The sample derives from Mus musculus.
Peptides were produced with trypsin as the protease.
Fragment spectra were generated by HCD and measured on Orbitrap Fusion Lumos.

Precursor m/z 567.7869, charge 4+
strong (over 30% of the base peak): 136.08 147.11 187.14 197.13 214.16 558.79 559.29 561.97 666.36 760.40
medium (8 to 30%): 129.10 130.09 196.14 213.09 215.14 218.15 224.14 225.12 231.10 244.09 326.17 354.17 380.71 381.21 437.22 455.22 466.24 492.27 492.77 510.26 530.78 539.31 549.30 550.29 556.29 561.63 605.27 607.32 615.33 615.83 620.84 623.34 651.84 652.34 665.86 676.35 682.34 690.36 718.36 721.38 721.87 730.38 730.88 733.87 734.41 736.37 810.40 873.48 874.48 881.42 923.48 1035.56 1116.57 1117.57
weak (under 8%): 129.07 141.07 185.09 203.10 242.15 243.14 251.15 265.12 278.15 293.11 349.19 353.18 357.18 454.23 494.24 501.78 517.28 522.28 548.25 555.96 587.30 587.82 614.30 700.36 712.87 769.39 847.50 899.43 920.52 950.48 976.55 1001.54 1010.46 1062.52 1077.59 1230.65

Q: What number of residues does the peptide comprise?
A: The peptide has 19 residues.

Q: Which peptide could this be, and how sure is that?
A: ELGEHGLYEYTELK(cam)TVAMK, strong

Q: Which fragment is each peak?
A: 147.11 = y1, 278.15 = y2, 349.19 = y3, 549.30 = y5, 734.41 = y6, 847.50 = y7, 976.55 = y8, 1077.59 = y9, 539.31 = y9++, 620.84 = y10++, 243.14 = b2, 736.37 = b7, 899.43 = b8, 129.10 = y1-H2O, 130.09 = y1-NH3, 676.35 = y11-H2O++, 225.12 = b2-H2O, 548.25 = b5-H2O, 605.27 = b6-H2O, 718.36 = b7-H2O, 881.42 = b8-H2O, 1010.46 = b9-H2O, 215.14 = a2, 437.22 = internal LGEH, 136.08 = imm. Y

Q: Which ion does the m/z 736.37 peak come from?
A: What appears at m/z 736.37 is b7, namely the first 7 residues (ELGEHGL), charge 1+.

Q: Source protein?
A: Aldehyde dehydrogenase 1A1 (Aldh1a1, P24549), residues 477 to 495.